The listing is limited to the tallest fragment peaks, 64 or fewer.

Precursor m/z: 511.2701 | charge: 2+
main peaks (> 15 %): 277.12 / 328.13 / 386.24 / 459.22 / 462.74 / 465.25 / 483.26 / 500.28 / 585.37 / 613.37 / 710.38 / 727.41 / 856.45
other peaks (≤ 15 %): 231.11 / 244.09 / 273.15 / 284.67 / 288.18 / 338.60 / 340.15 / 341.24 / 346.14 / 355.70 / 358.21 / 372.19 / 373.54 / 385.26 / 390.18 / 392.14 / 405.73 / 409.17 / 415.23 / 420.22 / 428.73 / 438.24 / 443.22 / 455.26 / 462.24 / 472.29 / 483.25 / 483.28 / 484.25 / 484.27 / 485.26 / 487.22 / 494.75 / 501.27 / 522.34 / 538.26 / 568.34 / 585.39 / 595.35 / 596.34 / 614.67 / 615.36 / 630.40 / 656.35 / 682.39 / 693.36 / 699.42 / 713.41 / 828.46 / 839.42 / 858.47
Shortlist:
1. KGSLNINEF | 99%
Mass error: +1.6 ppm | Bonds covered: 6 of 8 | Protein: Protein S100-A13 (S100a13, P97352) | Precursor neutral mass: 1020.526 Da | Residues the ladder does not order: K1-S3
Identified fragments:
613.37  b6
500.28  b5
727.41  b7
483.26  b5-NH3
856.45  b8
277.12  y2-H2O
585.37  a6
386.24  b4
710.38  b7-NH3
596.34  b6-NH3
839.42  b8-NH3
455.26  int LNIN
828.46  a8
244.09  int NE
409.17  y3
392.14  y3-NH3
472.29  a5
699.42  a7
273.15  b3
428.73  b8++
595.35  b6-H2O
420.22  b8-NH3++
355.70  b7-NH3++
372.19  int GSLN

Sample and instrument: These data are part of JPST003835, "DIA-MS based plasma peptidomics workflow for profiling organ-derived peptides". The sample under study is from Mus musculus. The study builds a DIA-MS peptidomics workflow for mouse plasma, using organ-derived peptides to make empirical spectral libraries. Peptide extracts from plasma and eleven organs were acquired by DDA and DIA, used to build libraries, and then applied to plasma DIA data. Recorded for this sample: material: plasma; extract: endogenous peptide extract. Was there a digestion step? No, the peptides were measured without protease treatment. The measurements were made on timsTOF HT.